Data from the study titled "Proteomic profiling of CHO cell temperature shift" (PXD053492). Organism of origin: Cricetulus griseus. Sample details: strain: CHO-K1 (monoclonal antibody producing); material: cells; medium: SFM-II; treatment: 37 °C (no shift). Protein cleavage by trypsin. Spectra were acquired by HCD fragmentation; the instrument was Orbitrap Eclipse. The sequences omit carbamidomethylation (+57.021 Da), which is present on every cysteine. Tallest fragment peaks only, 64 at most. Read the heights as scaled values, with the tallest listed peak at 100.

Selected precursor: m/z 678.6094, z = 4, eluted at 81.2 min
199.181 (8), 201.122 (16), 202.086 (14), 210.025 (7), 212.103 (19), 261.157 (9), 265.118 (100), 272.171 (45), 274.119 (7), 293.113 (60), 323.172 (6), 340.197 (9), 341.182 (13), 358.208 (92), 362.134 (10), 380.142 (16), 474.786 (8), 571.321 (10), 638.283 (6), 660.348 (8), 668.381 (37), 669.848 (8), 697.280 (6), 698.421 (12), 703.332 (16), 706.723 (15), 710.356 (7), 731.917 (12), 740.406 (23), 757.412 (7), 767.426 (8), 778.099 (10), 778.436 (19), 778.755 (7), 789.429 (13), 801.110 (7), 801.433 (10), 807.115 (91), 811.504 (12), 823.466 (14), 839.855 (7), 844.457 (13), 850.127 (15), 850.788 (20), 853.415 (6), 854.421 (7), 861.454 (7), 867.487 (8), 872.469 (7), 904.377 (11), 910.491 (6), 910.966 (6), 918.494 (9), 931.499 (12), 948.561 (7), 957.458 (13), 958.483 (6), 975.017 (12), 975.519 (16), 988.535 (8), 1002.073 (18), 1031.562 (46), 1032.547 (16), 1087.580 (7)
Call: YESLTDPSKLDSGKELHINIIPNK (confidence 50%); alternatively YESLTDPSKLDSGKELHINLIPNK (confidence 50%)
Precursor neutral mass: 2710.408 Da
Annotated peaks, assuming the first: 261.157 = y2 | 358.208 = y3 | 698.421 = y6 | 811.504 = y7 | 948.561 = y8 | 474.786 = y8^2 | 731.917 = y13^2 | 789.429 = y14^2 | 1002.073 = y18^2 | 668.381 = y18^3 | 706.723 = y19^3 | 740.406 = y20^3 | 778.099 = y21^3 | 807.115 = y22^3 | 850.127 = y23^3 | 293.113 = b2 | 380.142 = b3 | 340.197 = y3-H2O | 341.182 = y3-NH3 | 362.134 = b3-H2O | 265.118 = a2 | 201.122 = int(SL) | 212.103 = int(PN) | 778.436 = y21^3+i